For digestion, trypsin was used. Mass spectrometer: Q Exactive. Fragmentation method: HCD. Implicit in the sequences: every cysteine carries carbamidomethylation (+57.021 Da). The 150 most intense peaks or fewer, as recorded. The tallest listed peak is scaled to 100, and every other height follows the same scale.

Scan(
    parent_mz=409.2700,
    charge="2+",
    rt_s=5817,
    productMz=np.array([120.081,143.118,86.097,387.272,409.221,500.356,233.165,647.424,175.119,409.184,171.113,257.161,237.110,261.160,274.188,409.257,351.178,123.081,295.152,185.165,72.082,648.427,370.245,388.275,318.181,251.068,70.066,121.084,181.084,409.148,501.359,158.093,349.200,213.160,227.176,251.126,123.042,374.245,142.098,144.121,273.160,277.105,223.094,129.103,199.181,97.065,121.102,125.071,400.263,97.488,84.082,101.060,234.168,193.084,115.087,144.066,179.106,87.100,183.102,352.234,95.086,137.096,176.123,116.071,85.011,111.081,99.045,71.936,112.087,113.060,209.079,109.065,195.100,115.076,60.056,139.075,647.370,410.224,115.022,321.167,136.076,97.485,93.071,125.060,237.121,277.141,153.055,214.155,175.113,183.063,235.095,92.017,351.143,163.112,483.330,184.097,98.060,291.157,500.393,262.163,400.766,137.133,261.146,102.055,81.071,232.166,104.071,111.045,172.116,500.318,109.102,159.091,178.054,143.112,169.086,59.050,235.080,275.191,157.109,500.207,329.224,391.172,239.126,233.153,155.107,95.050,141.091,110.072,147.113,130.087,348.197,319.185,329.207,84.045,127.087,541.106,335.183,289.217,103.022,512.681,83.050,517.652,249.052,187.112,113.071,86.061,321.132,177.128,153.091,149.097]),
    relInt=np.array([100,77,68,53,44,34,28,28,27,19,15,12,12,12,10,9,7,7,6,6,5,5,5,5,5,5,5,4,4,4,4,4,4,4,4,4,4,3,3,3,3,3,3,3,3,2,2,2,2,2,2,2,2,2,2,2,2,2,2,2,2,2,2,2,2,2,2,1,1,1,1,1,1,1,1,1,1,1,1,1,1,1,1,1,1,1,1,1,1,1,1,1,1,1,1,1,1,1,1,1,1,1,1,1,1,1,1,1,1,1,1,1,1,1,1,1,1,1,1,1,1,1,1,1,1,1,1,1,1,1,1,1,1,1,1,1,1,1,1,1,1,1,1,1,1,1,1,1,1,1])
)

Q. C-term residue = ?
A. Arginine, written R.

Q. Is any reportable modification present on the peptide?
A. The answer is no.

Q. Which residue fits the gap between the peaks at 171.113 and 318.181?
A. Here the gap is 147.068, a match for phenylalanine (F) with its residue mass of 147.068.

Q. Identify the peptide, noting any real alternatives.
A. {"GLFLIVR": "95%"}

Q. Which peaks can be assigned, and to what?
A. imm. V 72.082, imm. L/I 86.097, imm. L/I isotope 87.100, imm. R-NH3 112.087, imm. F 120.081, imm. F isotope 121.084, a2 143.118, a2 isotope 144.121, y1-H2O 157.109, y1-NH3 158.093, b2 171.113, b2 isotope 172.116, y1 175.119, y1 isotope 176.123, int. IV-CO 185.165, int. LI-CO 199.181, int. IV 213.160, int. LI 227.176, int. LF-CO 233.165, int. LF-CO isotope 234.168, y2-NH3 257.161, int. LF 261.160, int. LF isotope 262.163, y2 274.188, y2 isotope 275.191, b3 318.181, b3 isotope 319.185, y3-NH3 370.245, int. LFL 374.245, y3 387.272, y3 isotope 388.275, prec-H2O++ 400.263, prec-H2O++ isotope 400.766, y4-NH3 483.330, y4 500.356, y4 isotope 501.359, y5 647.424, y5 isotope 648.427

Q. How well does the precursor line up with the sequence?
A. theoretical_mz=409.2684; error=+4.0 ppm.

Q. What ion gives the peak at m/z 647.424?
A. m/z 647.424 represents y5, namely the last 5 residues (FLIVR), charge 1+.

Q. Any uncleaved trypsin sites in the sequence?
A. Zero missed sites.

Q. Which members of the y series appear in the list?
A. y1, y2, y3, y4 and y5.